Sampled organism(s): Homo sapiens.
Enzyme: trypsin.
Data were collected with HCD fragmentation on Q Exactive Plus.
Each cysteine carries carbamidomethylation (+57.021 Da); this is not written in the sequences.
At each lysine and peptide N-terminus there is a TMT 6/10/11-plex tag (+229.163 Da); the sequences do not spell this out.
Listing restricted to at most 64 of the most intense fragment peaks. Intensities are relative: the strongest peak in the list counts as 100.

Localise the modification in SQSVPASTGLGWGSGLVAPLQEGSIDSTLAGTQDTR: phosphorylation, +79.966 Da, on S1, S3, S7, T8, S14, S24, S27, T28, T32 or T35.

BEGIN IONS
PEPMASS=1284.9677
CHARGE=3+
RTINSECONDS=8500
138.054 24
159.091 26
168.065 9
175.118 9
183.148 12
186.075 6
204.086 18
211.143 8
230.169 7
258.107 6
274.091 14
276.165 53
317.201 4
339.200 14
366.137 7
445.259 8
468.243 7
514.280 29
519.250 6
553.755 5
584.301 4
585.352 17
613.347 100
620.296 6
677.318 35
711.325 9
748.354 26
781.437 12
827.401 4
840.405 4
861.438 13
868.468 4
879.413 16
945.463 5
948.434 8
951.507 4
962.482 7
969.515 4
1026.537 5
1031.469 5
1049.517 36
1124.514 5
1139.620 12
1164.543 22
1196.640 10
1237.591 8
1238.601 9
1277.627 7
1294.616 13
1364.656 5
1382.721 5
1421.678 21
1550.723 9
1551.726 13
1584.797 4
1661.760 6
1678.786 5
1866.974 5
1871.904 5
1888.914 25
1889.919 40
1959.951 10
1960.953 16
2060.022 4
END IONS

Answer: S3 (SQS[Phospho]VPASTGLGWGSGLVAPLQEGSIDSTLAGTQDTR). Supporting ion data: b(1) at 317.201 and b(2) at 445.259. Fit: S3, not S1. Supporting ion data: b(4) at 711.325 and b(6) at 879.413. Fit: S3, not S7. What is seen for b(4) at 711.325 and b(6) at 879.413 fits S3 and does not fit T8.

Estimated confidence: 99%
Ion assignments:
* 613.347 = b(4)-H3PO4
* 276.165 = y(2)
* 1889.919 = y(18) M+1
* 1049.517 = y(10)
* 677.318 = y(6)
* 514.280 = b(3)-H3PO4
* 748.354 = y(7)
* 159.091 = immonium W
* 1888.914 = y(18)
* 1164.543 = y(11)
* 1421.678 = y(14)
* 1960.953 = y(19) M+1
* 879.413 = b(6)
* 339.200 = int PLQ
* 861.438 = y(8)
* 1294.616 = b(11)
* 1551.726 = y(15) M+1
* 183.148 = int PL-CO
* 781.437 = b(6)-H3PO4
* 1139.620 = b(10)-H3PO4
* 1959.951 = y(19)
* 1196.640 = b(11)-H3PO4
* 175.118 = y(1)
* 711.325 = b(4)
* 1550.723 = y(15)
* 1238.601 = b(10) M+1
* 445.259 = b(2)
* 1237.591 = b(10)
* 211.143 = int PL
* 948.434 = b(7)-H2O
* 468.243 = int PLQE
* 230.169 = cleaved tag
* 1277.627 = y(12)
* 962.482 = y(9)
* 519.250 = y(4)
* 258.107 = int QE
* 620.296 = y(5)
* 1661.760 = y(16)-NH3
* 1678.786 = y(16)
* 1866.974 = b(18)-H3PO4
* 1871.904 = y(18)-NH3
* 1026.537 = b(9)-H3PO4
* 1364.656 = y(13)
* 1382.721 = b(12)-H3PO4
* 1124.514 = b(9)
* 945.463 = y(9)-NH3
* 868.468 = b(7)-H3PO4
* 969.515 = b(8)-H3PO4
* 317.201 = b(1)